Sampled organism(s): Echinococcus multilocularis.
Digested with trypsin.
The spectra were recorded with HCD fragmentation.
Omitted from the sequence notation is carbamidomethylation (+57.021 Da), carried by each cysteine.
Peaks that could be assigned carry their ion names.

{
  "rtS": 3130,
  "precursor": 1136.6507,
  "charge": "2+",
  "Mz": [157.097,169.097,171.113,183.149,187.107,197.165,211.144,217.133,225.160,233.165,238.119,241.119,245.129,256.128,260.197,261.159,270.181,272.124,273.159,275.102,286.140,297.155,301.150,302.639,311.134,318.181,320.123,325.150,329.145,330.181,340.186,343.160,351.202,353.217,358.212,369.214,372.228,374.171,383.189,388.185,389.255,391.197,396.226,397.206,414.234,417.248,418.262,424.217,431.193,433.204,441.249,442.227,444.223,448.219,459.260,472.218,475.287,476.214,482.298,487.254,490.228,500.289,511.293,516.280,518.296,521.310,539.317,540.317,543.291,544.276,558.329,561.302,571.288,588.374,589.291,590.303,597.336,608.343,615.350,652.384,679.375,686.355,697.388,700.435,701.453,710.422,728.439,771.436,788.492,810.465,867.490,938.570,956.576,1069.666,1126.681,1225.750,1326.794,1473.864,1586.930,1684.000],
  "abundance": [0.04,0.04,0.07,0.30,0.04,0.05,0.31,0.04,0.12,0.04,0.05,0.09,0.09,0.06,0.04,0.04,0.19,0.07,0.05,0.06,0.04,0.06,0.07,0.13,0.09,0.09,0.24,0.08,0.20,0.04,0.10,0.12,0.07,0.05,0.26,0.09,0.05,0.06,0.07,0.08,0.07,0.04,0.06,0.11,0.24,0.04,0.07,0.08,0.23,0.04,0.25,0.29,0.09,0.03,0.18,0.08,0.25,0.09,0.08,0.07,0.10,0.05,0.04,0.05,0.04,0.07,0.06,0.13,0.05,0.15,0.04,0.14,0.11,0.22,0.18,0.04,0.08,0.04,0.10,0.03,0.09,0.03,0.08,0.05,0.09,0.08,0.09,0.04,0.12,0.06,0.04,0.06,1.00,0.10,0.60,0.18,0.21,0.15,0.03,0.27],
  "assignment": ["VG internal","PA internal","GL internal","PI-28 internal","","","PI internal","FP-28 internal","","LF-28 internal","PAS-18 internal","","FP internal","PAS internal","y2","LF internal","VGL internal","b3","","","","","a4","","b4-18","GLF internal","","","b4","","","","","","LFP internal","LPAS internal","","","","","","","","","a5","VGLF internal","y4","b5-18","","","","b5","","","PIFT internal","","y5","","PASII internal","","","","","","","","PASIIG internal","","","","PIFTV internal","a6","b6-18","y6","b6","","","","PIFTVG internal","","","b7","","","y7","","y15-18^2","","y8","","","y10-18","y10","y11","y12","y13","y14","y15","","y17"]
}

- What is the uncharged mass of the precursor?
  The m/z less the proton mass (1.00728), all multiplied by 2, is 2271.287 Da.

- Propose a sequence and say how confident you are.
  GDVGLFPIFTVGLPASIIGSAIK
Reliability: confident